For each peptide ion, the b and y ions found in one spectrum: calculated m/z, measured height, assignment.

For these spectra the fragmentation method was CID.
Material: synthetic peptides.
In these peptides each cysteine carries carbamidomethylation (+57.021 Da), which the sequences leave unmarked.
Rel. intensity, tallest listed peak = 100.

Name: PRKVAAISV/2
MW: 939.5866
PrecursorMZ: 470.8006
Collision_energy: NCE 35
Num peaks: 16
205.118 30 y2
254.161 6 b2
276.684 1 b5²⁺
312.203 7 b6²⁺
318.202 4 y3
368.745 100 b7²⁺
382.256 4 b3
389.239 8 y4
412.261 89 b8²⁺
481.325 6 b4
552.362 13 b5
623.399 24 b6
687.440 2 y7
736.483 60 b7
823.515 2 b8
843.541 2 y8

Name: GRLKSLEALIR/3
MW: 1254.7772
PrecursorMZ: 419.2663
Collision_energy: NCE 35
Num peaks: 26
175.119 14 y1
201.147 11 y3²⁺
214.130 5 b2
228.158 2 b4²⁺
236.666 2 y4²⁺
271.674 6 b5²⁺
288.203 26 y2
301.187 1 y5²⁺
327.214 10 b3
328.216 21 b6²⁺
357.729 6 y6²⁺
392.737 32 b7²⁺
401.287 100 y3
428.256 7 b8²⁺
455.309 47 b4
465.293 3 y8²⁺
472.324 90 y4
484.798 11 b9²⁺
521.835 25 y9²⁺
541.340 6 b10²⁺
542.341 9 b5
601.367 56 y5
655.425 7 b6
714.451 5 y6
784.468 2 b7
801.483 3 y7

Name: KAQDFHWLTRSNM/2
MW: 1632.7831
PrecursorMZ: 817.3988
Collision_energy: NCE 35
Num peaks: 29
328.198 4 b3
351.133 2 y3
443.225 36 b4
457.219 1 b7²⁺
507.234 20 y4
513.761 1 b8²⁺
522.756 5 y8²⁺
564.285 4 b9²⁺
590.293 14 b5
596.290 5 y9²⁺
608.282 43 y5
642.336 32 b10²⁺
653.803 8 y10²⁺
685.852 20 b11²⁺
717.833 21 y11²⁺
721.366 53 y6
727.352 46 b6
742.873 85 b12²⁺
753.351 100 y12²⁺
907.445 70 y7
913.432 26 b7
1026.516 27 b8
1044.504 53 y8
1127.563 9 b9
1191.573 71 y9
1283.664 3 b10
1306.600 15 y10
1434.658 4 y11
1505.695 4 y12

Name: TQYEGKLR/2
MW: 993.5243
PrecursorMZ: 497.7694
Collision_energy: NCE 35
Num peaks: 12
175.119 4 y1
230.114 40 b2
288.203 7 y2
383.216 12 y6²⁺
393.177 8 b3
416.298 4 y3
447.246 8 y7²⁺
473.319 22 y4
522.219 5 b4
602.362 26 y5
765.425 100 y6
820.420 3 b7

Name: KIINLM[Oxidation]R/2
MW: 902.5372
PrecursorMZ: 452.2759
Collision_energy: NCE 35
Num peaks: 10
175.119 5 y1
242.186 7 b2
322.154 5 y2
355.270 5 b3
435.238 10 y3
549.281 26 y4
582.397 2 b5
662.365 100 y5
729.433 3 b6
775.449 57 y6

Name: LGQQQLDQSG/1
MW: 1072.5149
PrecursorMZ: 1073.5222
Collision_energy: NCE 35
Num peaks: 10
427.230 3 b4
555.289 19 b5
647.299 9 y6
668.373 18 b6
775.358 9 y7
783.400 51 b7
903.417 6 y8
911.458 82 b8
960.438 3 y9
998.490 100 b9

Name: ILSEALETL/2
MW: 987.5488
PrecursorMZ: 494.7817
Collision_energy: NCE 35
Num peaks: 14
227.175 6 b2
233.150 22 y2
314.207 4 b3
362.192 57 y3
443.250 4 b4
475.276 13 y4
514.287 10 b5
546.313 4 y5
627.371 100 b6
675.356 3 y6
756.414 27 b7
762.388 3 y7
857.461 18 b8
875.472 2 y8

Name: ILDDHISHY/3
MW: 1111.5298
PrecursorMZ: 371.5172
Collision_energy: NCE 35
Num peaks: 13
182.081 3 y1
227.175 9 b2
297.648 2 b5²⁺
328.661 4 y5²⁺
342.202 1 b3
354.190 2 b6²⁺
386.175 8 y6²⁺
406.172 2 y3
443.688 100 y7²⁺
457.229 2 b4
466.235 4 b8²⁺
500.230 99 y8²⁺
519.256 2 y4